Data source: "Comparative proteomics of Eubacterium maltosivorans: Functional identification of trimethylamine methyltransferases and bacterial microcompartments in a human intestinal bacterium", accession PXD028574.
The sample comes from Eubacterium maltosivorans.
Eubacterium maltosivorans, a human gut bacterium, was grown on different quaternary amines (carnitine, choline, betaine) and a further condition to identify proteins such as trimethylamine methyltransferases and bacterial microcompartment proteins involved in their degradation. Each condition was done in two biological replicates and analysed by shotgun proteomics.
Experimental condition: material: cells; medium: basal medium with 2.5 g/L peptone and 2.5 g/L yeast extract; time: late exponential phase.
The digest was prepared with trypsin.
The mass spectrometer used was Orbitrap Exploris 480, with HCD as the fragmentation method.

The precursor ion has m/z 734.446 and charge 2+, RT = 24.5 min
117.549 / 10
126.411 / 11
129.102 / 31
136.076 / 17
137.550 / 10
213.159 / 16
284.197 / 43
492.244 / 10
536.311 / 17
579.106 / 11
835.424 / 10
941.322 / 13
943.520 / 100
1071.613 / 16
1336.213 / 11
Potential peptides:
1. VLALKPDATLAVTR	90%
Calculated monoisotopic mass: 1466.8821 Da
Share of listed intensity explained: 59%
Bonds covered: 4 of 13
From protein: ATP phosphoribosyltransferase regulatory subunit (hisZ, A0A4V1GM46)
Protein positions: 72-85
Protein's organism: Eubacterium maltosivorans
Precursor neutral mass: 1466.877 Da
Fragment assignments:
117.549 / 10 [unassigned]
126.411 / 11 [unassigned]
129.102 / 31 [unassigned]
136.076 / 17 [unassigned]
137.550 / 10 [unassigned]
213.159 / 16 [b2]
284.197 / 43 [b3]
492.244 / 10 [unassigned]
536.311 / 17 [y10^2]
579.106 / 11 [unassigned]
835.424 / 10 [unassigned]
941.322 / 13 [unassigned]
943.520 / 100 [y9]
1071.613 / 16 [y10]
1336.213 / 11 [unassigned]